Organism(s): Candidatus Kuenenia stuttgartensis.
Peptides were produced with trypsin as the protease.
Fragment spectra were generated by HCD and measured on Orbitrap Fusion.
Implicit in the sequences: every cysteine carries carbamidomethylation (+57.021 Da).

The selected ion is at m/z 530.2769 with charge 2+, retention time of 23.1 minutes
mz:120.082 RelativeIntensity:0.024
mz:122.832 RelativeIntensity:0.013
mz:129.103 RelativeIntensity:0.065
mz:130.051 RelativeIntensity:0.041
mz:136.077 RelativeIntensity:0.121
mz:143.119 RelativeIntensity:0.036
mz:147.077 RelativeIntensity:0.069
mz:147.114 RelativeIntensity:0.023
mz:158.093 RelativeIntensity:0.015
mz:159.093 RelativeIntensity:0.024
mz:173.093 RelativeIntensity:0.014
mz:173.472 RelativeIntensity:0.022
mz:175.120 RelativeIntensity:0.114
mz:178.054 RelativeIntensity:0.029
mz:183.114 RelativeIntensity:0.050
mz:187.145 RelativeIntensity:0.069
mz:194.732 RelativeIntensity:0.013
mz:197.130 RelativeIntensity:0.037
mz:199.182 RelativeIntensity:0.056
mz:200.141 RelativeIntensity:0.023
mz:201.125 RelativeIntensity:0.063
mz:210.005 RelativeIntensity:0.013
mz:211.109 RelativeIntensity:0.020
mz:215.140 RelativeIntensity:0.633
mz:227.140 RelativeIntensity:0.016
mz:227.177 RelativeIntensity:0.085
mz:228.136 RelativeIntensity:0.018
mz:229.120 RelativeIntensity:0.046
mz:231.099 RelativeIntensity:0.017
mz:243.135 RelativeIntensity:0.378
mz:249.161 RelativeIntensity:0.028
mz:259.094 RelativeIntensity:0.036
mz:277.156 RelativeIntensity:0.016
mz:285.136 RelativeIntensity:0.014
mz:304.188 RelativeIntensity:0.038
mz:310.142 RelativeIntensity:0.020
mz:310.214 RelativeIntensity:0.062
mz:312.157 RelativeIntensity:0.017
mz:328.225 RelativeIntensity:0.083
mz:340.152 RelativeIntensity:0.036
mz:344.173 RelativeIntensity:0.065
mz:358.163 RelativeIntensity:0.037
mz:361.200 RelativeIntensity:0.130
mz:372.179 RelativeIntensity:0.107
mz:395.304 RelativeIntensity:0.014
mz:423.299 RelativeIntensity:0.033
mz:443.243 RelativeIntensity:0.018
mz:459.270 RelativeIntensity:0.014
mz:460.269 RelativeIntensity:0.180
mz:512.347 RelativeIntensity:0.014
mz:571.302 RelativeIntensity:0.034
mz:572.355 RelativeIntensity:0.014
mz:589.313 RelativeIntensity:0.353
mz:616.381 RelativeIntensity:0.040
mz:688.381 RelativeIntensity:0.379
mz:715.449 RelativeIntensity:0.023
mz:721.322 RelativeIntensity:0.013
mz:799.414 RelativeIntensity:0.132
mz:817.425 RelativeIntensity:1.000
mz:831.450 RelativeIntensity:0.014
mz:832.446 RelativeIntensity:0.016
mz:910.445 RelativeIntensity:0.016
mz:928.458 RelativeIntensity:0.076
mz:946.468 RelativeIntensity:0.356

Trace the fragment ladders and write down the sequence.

The precursor has m/z 530.2769 and charge 2+, which gives a neutral mass of 1058.539 Da.

y series read C-terminus first; origin at water plus a proton (19.018):
y1 175.120: +156.102 = R
y2 361.200: +186.080 = W
y3 460.269: +99.069 = V
y4 589.313: +129.044 = E
y5 688.381: +99.068 = V
y6 817.425: +129.044 = E
y7 946.468: +129.043 = E
Remainder from the last y ion to MH+: 113.08 = L/I

b series (read from the N-terminus; start 1.007, a proton):
b2 243.135: +242.128 = tentatively E + L/I, or K + N, order unknown
b3 372.179: +129.044 = E

It matches LEEVEVWR, which is 1058.540 Da by calculation. These steps cannot tell L from I.

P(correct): 99%
What each peak is:
mz,ion
175.120,y1
361.200,y2
460.269,y3
589.313,y4
688.381,y5
817.425,y6
946.468,y7
243.135,b2
372.179,b3
158.093,y1-17
344.173,y2-17
443.243,y3-17
571.302,y4-18
799.414,y6-18
928.458,y7-18
215.140,a2
201.125,int EV-28
211.109,int EV-18
229.120,int EV
231.099,int EE-28
259.094,int EE
340.152,int EEV-18
358.163,int EEV
159.093,Imm-W